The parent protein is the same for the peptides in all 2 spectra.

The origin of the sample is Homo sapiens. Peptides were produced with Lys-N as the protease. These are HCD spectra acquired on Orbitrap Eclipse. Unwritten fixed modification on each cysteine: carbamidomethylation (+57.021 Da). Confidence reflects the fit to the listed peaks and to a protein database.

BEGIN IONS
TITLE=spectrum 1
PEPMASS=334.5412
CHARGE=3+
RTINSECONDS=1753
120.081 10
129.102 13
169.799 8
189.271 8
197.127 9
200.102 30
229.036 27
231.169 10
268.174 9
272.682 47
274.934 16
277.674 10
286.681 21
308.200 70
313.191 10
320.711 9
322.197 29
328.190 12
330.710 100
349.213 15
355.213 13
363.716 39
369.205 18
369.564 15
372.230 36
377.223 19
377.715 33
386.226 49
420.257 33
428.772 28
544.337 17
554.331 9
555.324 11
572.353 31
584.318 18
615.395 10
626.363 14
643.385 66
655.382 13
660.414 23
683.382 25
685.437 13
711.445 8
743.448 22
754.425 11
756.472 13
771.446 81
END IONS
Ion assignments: 231.169 [y2]; 372.230 [b3]; 572.353 [b5]; 286.681 [b5++]; 643.385 [b6]; 322.197 [b6++]; 771.446 [b7]; 386.226 [b7++]; 268.174 [b2-NH3]; 355.213 [b3-NH3]; 554.331 [b5-H2O]; 555.324 [b5-NH3]; 277.674 [b5-H2O++]; 626.363 [b6-NH3]; 313.191 [b6-H2O++]; 754.425 [b7-NH3]; 377.223 [b7-H2O++]; 377.715 [b7-NH3++]; 615.395 [a6]; 743.448 [a7]; 200.102 [int AQ]
Proposed sequence: KRSTVAQLV, almost certain, 98%

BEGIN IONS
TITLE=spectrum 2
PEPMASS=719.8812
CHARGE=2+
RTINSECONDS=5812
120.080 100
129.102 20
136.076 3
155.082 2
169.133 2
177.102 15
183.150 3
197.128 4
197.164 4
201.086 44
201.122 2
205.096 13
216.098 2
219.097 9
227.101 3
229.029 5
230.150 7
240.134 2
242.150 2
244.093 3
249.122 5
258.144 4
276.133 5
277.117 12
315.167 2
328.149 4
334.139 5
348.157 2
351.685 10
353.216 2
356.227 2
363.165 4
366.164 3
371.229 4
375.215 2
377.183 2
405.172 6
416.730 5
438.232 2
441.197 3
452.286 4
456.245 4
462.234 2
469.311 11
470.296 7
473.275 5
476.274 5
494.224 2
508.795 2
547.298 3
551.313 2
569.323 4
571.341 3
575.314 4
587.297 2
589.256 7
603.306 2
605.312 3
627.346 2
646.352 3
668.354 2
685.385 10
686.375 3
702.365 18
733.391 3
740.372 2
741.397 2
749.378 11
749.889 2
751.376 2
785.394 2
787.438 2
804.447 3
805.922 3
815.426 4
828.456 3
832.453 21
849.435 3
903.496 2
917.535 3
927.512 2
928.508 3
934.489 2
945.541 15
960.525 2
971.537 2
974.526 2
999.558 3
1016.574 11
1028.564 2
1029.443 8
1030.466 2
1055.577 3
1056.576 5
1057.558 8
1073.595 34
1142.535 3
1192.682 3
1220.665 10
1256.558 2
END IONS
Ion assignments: 219.097 [y2]; 366.164 [y3]; 494.224 [y5]; 258.144 [b2]; 371.229 [b3]; 470.296 [b4]; 571.341 [b5]; 685.385 [b6]; 832.453 [b7]; 416.730 [b7++]; 945.541 [b8]; 473.275 [b8++]; 1016.574 [b9]; 508.795 [b9++]; 1073.595 [b10]; 1220.665 [b11]; 201.086 [y2-H2O]; 348.157 [y3-H2O]; 405.172 [y4-H2O]; 240.134 [b2-H2O]; 353.216 [b3-H2O]; 452.286 [b4-H2O]; 668.354 [b6-NH3]; 815.426 [b7-NH3]; 928.508 [b8-NH3]; 1055.577 [b10-H2O]; 1056.576 [b10-NH3]; 230.150 [a2]; 177.102 [int GF-CO]; 201.122 [int VT]; 205.096 [int GF]; 216.098 [int TN]; 242.150 [int LAG]; 249.122 [int FE-CO]; 276.133 [int AGF]; 277.117 [int FE]; 315.167 [int VTN]; 334.139 [int GFE]; 363.165 [int TNF]; 462.234 [int VTNF]; 120.080 [F immonium]
Proposed sequence: KEIVTNFLAGFEA, almost certain, 99%

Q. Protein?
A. ATP synthase F(1) complex subunit alpha, mitochondrial (ATP5F1A, P25705).

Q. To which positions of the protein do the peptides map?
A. KRSTVAQLV (252-260), KEIVTNFLAGFEA (541-553).

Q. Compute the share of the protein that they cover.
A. They account for 22 of the protein's 553 residues (4%).